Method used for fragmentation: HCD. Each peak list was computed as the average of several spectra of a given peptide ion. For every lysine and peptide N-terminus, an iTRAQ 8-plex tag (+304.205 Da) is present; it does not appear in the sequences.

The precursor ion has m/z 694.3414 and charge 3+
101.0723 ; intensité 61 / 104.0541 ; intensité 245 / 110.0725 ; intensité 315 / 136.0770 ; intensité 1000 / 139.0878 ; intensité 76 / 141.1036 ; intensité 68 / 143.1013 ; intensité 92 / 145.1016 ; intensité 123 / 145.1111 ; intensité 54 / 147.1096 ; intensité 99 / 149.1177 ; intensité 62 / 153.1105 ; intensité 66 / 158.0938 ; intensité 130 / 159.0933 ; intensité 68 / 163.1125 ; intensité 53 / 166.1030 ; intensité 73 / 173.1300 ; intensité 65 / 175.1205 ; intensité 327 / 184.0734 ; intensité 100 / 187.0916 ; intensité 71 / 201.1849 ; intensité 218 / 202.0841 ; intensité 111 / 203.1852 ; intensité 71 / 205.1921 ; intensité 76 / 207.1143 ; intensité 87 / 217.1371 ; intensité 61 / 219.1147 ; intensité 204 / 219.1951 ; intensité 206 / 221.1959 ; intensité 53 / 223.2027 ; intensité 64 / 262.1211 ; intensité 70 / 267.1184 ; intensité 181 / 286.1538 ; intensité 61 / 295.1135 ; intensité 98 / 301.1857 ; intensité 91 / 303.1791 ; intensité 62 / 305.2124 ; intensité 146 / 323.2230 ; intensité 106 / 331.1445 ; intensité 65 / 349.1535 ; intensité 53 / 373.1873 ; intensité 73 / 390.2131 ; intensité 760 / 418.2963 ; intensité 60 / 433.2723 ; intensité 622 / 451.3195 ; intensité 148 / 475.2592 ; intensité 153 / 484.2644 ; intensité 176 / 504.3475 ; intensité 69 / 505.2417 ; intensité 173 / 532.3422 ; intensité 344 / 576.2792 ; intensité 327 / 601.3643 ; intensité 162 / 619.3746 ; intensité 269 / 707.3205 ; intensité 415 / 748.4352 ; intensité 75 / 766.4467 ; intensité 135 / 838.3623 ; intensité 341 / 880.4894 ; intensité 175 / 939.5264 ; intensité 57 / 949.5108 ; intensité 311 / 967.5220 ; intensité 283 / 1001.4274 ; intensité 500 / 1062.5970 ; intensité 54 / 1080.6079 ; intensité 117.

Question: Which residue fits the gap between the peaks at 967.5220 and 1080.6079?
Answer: That is a gap of 113.0859, so it matches leucine or isoleucine (L/I) (residue mass 113.0841).

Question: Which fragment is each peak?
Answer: 101.0723 imm(Q); 104.0541 imm(M); 136.0770 imm(Y); 158.0938 y(1)-NH3; 175.1205 y(1); 184.0734 int. NS-H2O; 202.0841 int. NS; 262.1211 int. FN; 267.1184 int. YM-CO; 286.1538 y(3)-NH3; 295.1135 int. YM; 303.1791 y(3); 305.2124 cleaved tag; 331.1445 int. SFN-H2O; 349.1535 int. SFN; 373.1873 y(4)-NH3; 390.2131 y(4); 433.2723 b(1); 504.3475 a(2); 505.2417 y(5); 532.3422 b(2); 576.2792 y(6); 601.3643 b(3)-H2O; 619.3746 b(3); 707.3205 y(7); 748.4352 b(4)-H2O; 766.4467 b(4); 838.3623 y(8); 880.4894 b(5); 939.5264 a(6); 949.5108 b(6)-H2O; 967.5220 b(6); 1001.4274 y(9); 1062.5970 b(7)-H2O; 1080.6079 b(7)

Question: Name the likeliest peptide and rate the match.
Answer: QVSFNSIYMMADSGAR (0.99)